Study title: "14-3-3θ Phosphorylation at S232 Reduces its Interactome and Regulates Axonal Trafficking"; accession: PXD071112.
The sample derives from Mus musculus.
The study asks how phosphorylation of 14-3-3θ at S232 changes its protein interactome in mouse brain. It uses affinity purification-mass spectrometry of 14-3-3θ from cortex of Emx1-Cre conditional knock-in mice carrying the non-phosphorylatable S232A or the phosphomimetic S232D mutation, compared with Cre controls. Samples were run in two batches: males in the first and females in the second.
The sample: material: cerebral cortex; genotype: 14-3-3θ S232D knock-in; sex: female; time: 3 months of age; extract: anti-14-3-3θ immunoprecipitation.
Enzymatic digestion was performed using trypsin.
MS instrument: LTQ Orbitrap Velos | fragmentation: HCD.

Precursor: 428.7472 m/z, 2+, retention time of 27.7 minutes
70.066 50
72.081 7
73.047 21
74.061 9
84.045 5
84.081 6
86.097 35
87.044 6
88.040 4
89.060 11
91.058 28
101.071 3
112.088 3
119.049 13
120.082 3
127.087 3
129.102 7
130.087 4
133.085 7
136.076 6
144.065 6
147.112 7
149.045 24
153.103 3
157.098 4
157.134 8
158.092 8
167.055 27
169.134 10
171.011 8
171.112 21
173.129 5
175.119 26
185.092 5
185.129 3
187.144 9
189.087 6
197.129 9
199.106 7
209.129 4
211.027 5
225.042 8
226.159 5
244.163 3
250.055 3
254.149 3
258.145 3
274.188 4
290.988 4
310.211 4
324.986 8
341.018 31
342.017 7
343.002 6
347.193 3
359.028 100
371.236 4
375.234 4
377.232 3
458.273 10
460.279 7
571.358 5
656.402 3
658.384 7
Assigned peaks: 70.066 -> imm P; 72.081 -> imm V; 74.061 -> a1; 86.097 -> imm L/I; 112.088 -> imm R-NH3; 158.092 -> y1-NH3; 171.112 -> a2; 175.119 -> y1; 199.106 -> b2; 258.145 -> a3; 274.188 -> y2; 371.236 -> y3; 458.273 -> y4; 571.358 -> y5; 658.384 -> y6
Ranking: {"TPSISPVR": "secure, 99%"}
Modified residues: none
Molecular formula: C37H65N11O12
Cleavages seen: 6 of 7
From protein: Catenin delta-2 (Ctnnd2, O35927)
Protein positions: 1078-1085
Species: Mus musculus